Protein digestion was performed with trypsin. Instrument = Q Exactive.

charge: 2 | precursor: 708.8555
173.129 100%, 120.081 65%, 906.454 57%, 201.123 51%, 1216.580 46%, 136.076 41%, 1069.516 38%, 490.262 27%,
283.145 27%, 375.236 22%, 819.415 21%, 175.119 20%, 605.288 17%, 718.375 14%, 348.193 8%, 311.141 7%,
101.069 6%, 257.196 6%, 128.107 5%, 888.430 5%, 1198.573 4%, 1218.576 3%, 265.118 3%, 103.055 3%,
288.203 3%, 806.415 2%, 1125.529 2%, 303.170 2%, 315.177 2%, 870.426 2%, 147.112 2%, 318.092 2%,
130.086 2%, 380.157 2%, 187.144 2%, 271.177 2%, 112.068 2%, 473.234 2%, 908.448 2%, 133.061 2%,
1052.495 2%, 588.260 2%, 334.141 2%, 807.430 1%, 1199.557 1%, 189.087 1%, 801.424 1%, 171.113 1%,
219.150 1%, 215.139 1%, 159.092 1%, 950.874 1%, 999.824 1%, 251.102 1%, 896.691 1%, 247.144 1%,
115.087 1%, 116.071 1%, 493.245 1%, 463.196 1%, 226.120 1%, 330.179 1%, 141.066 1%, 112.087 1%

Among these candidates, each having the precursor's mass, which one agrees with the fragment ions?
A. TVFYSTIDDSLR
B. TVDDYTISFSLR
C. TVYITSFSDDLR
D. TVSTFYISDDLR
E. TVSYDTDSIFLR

A, TVFYSTIDDSLR. b and y ion matches: 12 for A, 5 for B, 5 for C, 6 for D and 4 for E.

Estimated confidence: 99%
Fragment annotation: 112.087 -> immonium R-NH3, 120.081 -> immonium F, 136.076 -> immonium Y, 173.129 -> a2, 175.119 -> y1, 187.144 -> int. TI-CO, 189.087 -> int. ST, 201.123 -> b2, 215.139 -> int. TI, 219.150 -> int. VF-CO, 247.144 -> int. VF, 251.102 -> int. YS, 271.177 -> y2-NH3, 283.145 -> int. FY-CO, 288.203 -> y2, 311.141 -> int. FY, 318.092 -> int. DDS, 330.179 -> b3-H2O, 348.193 -> b3, 375.236 -> y3, 473.234 -> y4-NH3, 490.262 -> y4, 493.245 -> b4-H2O, 588.260 -> y5-NH3, 605.288 -> y5, 718.375 -> y6, 819.415 -> y7, 906.454 -> y8, 1052.495 -> y9-NH3, 1069.516 -> y9, 1198.573 -> y10-H2O, 1199.557 -> y10-NH3, 1216.580 -> y10